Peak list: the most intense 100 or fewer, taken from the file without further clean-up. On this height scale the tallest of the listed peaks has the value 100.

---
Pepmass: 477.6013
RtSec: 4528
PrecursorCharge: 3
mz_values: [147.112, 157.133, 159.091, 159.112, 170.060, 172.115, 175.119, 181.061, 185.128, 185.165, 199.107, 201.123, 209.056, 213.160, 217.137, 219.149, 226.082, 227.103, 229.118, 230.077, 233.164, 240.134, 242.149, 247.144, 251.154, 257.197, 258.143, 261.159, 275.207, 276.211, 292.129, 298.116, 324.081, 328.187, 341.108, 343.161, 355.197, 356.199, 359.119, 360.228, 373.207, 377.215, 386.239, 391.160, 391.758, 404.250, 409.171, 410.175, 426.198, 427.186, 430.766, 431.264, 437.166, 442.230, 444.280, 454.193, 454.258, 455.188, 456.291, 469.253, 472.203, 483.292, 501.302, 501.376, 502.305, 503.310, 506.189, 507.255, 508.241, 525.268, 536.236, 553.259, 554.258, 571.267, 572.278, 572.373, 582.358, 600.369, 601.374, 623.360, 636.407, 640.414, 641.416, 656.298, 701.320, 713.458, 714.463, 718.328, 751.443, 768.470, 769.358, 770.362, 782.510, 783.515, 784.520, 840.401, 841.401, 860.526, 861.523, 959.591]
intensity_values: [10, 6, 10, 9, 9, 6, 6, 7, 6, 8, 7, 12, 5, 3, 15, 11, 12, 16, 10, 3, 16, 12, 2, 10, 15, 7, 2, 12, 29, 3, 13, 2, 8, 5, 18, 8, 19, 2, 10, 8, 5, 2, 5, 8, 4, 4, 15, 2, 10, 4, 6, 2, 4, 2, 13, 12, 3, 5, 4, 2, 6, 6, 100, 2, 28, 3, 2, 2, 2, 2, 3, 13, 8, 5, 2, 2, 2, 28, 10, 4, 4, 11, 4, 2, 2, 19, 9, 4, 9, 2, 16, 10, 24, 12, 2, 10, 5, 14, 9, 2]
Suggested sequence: ENDLVFLVPEKK
Confidence in the match: 99%
Modified residues: none; Theoretical neutral mass: 1429.7817 Da; Error: +0.3 ppm; Matched intensity: 63%; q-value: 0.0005; Measured neutral mass: 1429.782 Da; Residues the ladder does not order: E1-D3
Fragment assignments:
147.11  y1 +K
275.21  y2 +K
404.25  y3 +E
501.30  y4 +P
251.15  y4++
600.37  y5 +V
713.46  y6 +L
860.53  y7 +F
430.77  y7++
959.59  y8 +V
359.12  b3 +END
472.20  b4 +L
571.27  b5 +V
257.20  y2-H2O
386.24  y3-H2O
483.29  y4-H2O
242.15  y4-H2O++
582.36  y5-H2O
226.08  b2-H2O
341.11  b3-H2O
454.19  b4-H2O
553.26  b5-H2O
185.17  internal-LV-CO
199.11  internal-PE-CO
201.12  internal-DL-CO
213.16  internal-LV
219.15  internal-VF-CO
227.10  internal-PE
229.12  internal-DL
230.08  internal-ND
233.16  internal-FL-CO
240.13  internal-EK-H2O
247.14  internal-VF
258.14  internal-EK
261.16  internal-FL
328.19  internal-DLV
343.16  internal-NDL
355.20  internal-PEK
360.23  internal-LVF
442.23  internal-NDLV
276.21  y2 iso1
356.20  internal-PEK iso1
431.26  y7++ iso1
502.31  y4 iso1
503.31  y4 iso2
554.26  b5-H2O iso1
601.37  y5 iso1
714.46  y6 iso1
861.52  y7 iso1

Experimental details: organism=Rattus norvegicus. Proteolytic enzyme: trypsin. These are HCD spectra acquired on Q Exactive.